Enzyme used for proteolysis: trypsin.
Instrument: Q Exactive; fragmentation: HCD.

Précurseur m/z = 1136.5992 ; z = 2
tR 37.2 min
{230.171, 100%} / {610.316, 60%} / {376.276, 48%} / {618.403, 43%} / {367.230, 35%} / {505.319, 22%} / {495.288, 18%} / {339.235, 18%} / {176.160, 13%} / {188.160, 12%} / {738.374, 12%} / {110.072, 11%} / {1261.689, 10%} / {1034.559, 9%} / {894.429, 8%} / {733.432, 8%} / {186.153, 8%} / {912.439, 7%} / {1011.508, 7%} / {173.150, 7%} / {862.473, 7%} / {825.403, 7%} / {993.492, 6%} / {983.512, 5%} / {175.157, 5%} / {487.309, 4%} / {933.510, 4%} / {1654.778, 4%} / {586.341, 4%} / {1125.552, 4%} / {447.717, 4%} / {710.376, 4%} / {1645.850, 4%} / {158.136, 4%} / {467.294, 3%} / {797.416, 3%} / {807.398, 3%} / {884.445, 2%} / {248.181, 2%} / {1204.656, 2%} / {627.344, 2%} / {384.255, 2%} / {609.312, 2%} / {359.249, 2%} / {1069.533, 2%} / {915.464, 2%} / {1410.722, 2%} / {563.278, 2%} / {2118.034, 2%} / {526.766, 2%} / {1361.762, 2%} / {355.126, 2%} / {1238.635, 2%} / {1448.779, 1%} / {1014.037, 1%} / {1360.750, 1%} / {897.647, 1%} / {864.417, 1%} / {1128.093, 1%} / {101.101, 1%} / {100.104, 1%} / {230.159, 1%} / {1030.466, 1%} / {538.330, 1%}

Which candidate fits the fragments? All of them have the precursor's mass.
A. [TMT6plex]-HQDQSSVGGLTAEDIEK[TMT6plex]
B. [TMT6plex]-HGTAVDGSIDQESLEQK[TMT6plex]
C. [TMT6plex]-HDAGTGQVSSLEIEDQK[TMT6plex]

[TMT6plex]-HQDQSSVGGLTAEDIEK[TMT6plex], candidate A. b and y ions matched to peaks: 23 for A, 2 for B and 3 for C.

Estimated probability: 0.99
Peak assignments: intact tag (230.171), b3 (610.316), y1 (376.276), y3 (618.403), b1 (367.230), y2 (505.319), b2 (495.288), a1 (339.235), b4 (738.374), Imm-H (110.072), y10 (1261.689), y7 (1034.559), b6-H2O (894.429), y4 (733.432), b6 (912.439), b7 (1011.508), y5 (862.473), b5 (825.403), b7-H2O (993.492), a7 (983.512), y2-H2O (487.309), y6 (933.510), b14 (1654.778), b9 (1125.552), a4 (710.376), y14-NH3 (1645.850), a2 (467.294), a5 (797.416), b5-H2O (807.398), b15(2+) (884.445), y9 (1204.656), y1-NH3 (359.249), b12 (1410.722), b9(2+) (563.278), y11 13C (1361.762), b10 (1238.635), y11 (1360.750), prec-NH3(2+) (1128.093)